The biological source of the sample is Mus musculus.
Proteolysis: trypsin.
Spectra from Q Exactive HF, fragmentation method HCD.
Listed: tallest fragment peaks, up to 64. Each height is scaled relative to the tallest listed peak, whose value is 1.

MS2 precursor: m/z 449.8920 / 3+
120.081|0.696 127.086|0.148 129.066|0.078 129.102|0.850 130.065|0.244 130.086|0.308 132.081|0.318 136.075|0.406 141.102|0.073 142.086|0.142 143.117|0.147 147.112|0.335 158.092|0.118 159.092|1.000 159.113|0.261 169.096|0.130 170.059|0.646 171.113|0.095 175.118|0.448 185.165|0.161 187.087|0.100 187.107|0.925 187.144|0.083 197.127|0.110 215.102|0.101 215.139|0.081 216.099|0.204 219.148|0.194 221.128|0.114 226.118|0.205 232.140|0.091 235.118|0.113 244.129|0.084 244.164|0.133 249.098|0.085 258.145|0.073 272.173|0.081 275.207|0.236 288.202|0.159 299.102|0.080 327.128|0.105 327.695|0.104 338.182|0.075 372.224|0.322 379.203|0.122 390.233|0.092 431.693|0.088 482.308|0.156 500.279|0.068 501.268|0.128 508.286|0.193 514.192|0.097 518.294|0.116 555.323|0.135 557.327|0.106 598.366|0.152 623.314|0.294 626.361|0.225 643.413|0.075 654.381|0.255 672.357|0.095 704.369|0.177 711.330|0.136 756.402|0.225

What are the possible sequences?
WESQLWQDKK, probability 0.99

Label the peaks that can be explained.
[(129.10, "y1-18"), (130.09, "y1-17"), (147.11, "y1"), (159.09, "immonium W"), (187.11, "y3-17^2+"), (275.21, "y2"), (372.22, "y3-18"), (390.23, "y3"), (500.28, "y4-18"), (501.27, "y4-17"), (514.19, "b4-17"), (518.29, "y4"), (704.37, "y5")]

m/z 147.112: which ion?
m/z 147.112 is due to y1, that is, the last residue (K), charge 1+.